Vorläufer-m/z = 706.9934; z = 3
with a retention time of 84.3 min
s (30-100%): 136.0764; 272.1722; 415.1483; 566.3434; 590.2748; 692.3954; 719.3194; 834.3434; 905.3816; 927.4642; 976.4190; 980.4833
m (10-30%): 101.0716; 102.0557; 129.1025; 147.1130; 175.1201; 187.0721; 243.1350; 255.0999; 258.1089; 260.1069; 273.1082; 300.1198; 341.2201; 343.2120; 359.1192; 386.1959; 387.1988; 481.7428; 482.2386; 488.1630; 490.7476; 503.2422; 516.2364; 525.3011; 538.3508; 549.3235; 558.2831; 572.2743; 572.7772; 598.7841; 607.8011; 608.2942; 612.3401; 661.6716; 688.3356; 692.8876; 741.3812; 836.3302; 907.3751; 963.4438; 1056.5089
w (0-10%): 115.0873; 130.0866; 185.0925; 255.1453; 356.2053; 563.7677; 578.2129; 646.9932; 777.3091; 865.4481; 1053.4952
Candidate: QRAPLPSDDYAADESC[Carbamidomethyl]APR
Assignment confidence: very strong
Also possible: none
PTMs: carbamidomethylation on C16 | Monoisotopic mass: 2117.9436 Da | Precursor mass error: +6.9 ppm | Intensity explained: 69% | Protein: KICSTOR complex protein SZT2 (SZT2, Q5T011) | Protein's organism: Homo sapiens | Precursor neutral mass: 2117.958 Da
Interpreted peaks: a1 at 101.0716, Imm-E at 102.0557, Imm-Y at 136.0764, y1 at 175.1201, int. PS at 185.0925, int. AD at 187.0721, y2-NH3 at 255.1453, int. AAD at 258.1089, y2 at 272.1722, int. PSD at 300.1198, y3 at 343.2120, b3 at 356.2053, int. PSDD at 415.1483, b9-H2O²⁺ at 481.7428, b9-NH3²⁺ at 482.2386, b9²⁺ at 490.7476, y4 at 503.2422, a5 at 538.3508, b5-NH3 at 549.3235, b10-NH3²⁺ at 563.7677, b5 at 566.3434, b10²⁺ at 572.2743, b10²⁺+i at 572.7772, int. PSDDY at 578.2129, y5 at 590.2748, b11-H2O²⁺ at 598.7841, b11²⁺ at 607.8011, y6 at 719.3194, y14²⁺ at 777.3091, y7 at 834.3434, b8 at 865.4481, y8 at 905.3816, b9-NH3 at 963.4438, y9 at 976.4190, b9 at 980.4833

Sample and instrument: The biological material was derived from Homo sapiens. Sample details: material: colorectal tissue, microdissected cells (FFPE); clinical group: adenoma. For digestion, trypsin was used. Spectra were acquired by HCD fragmentation.